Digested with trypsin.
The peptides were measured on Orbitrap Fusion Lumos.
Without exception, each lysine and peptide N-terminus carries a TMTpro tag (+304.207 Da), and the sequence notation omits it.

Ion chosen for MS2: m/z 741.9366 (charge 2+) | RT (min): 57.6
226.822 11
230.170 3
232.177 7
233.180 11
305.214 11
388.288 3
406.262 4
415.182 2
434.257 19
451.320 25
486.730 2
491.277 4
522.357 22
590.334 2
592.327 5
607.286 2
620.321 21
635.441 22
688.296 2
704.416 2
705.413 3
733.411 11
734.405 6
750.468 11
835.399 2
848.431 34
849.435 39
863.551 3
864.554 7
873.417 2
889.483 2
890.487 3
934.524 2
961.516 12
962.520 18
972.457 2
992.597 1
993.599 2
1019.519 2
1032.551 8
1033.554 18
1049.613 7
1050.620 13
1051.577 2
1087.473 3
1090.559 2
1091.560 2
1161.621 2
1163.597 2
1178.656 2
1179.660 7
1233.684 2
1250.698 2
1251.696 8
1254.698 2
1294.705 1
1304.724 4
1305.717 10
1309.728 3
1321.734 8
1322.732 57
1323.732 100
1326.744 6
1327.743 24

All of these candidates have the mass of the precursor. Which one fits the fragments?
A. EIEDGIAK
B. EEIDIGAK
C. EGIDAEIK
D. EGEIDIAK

D fits best.

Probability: 99%
Peak labels:
intact tag: 305.214
a1: 406.262
GEID internal: 415.182
b1: 434.257
y1: 451.320
b2: 491.277
y2: 522.357
a3: 592.327
b3: 620.321
y3: 635.441
a4: 705.413
b4: 733.411
y4: 750.468
b5: 848.431
y5: 863.551
b6: 961.516
y6: 992.597
y6 M+1: 993.599
b7: 1032.551
y7: 1049.613